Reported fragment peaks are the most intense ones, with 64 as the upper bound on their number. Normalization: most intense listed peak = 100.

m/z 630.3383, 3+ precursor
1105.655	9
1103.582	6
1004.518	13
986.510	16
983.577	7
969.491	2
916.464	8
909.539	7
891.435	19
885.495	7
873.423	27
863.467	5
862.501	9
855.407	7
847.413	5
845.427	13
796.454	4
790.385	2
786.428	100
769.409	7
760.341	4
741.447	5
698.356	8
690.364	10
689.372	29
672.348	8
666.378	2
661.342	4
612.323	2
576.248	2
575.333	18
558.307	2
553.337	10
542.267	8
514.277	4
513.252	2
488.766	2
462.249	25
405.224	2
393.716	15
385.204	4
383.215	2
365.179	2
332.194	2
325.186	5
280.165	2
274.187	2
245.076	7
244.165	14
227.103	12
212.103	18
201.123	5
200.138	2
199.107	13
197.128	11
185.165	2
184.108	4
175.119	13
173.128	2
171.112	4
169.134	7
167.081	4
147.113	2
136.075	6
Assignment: IGAYHFTTIVPNLGMVR, probability 90%
Modifications: none | Molecular formula: C87H137N23O22S | Matched intensity: 64% | Backbone bonds with an ion: 12 of 16 | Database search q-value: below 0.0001 | Source protein: GTPase Obg (obg, Q8DUU2) | Residues: 187-203 | Taxon: Streptococcus mutans | Order not shown by the fragments: I1-G2, A3-H5, F6-T7
Peak identities:
1105.655	9 ?
1103.582	6 b10+
1004.518	13 b9+
986.510	16 b9-H2O+
983.577	7 ?
969.491	2 ?
916.464	8 ?
909.539	7 ?
891.435	19 b8+
885.495	7 y8+
873.423	27 b8-H2O+
863.467	5 ?
862.501	9 ?
855.407	7 ?
847.413	5 ?
845.427	13 ?
796.454	4 ?
790.385	2 b7+
786.428	100 y7+
769.409	7 ?
760.341	4 ?
741.447	5 ?
698.356	8 ?
690.364	10 ?
689.372	29 y6+
672.348	8 y6-NH3+
666.378	2 ?
661.342	4 ?
612.323	2 ?
576.248	2 ?
575.333	18 y5+
558.307	2 y5-NH3+
553.337	10 ?
542.267	8 b5+
514.277	4 a5+
513.252	2 ?
488.766	2 ?
462.249	25 y4+
405.224	2 y3+
393.716	15 y7++
385.204	4 y7-NH3++
383.215	2 ?
365.179	2 ?
332.194	2 ?
325.186	5 int. PNL
280.165	2 ?
274.187	2 y2+
245.076	7 ?
244.165	14 ?
227.103	12 ?
212.103	18 int. PN
201.123	5 ?
200.138	2 ?
199.107	13 ?
197.128	11 int. VP
185.165	2 ?
184.108	4 int. PN-CO
175.119	13 y1+
173.128	2 ?
171.112	4 b2+
169.134	7 int. VP-CO
167.081	4 ?
147.113	2 ?
136.075	6 immonium Y

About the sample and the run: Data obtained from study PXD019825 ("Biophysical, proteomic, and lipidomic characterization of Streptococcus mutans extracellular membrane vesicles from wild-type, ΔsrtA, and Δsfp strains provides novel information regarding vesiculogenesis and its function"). Biological source: Streptococcus mutans serotype C. Experimental condition: material: cytoplasmic membrane; medium: Terleckyj defined medium; genotype: srtA deletion. Protease used: trypsin. The mass spectrometer was Q Exactive HF.